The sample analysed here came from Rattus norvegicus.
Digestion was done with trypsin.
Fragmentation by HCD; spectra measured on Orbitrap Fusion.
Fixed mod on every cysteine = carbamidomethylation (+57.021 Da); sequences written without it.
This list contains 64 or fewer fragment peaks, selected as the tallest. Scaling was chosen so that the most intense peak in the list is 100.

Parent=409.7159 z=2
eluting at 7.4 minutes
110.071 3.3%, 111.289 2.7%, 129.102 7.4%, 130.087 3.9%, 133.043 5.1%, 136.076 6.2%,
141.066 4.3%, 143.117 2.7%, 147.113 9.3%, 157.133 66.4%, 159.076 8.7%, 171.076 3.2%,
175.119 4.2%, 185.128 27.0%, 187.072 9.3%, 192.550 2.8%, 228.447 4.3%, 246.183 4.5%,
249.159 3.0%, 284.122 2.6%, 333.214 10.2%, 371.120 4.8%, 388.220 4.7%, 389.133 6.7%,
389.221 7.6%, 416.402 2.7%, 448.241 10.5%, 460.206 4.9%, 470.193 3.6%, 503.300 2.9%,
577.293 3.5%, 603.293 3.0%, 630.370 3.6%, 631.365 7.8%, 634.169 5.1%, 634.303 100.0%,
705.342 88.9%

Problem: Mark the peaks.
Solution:
y1 +K	147.113
y2 +V	246.183
y3 +S	333.214
y4 +D	448.241
y6 +GE	634.303
y7 +A	705.342
b2 +LA	185.128
y1-18	129.102
y1-17	130.087
a2	157.133
int. GE-28	159.076
int. GE	187.072
int. GEDS	389.133

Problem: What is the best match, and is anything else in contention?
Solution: LAGEDSVK
Match confidence: 99%

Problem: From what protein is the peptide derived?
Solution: Solute carrier family 43, member 3 (Slc43a3, A0ABK0LPJ3), residues 377 to 384.

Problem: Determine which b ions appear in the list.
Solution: b2.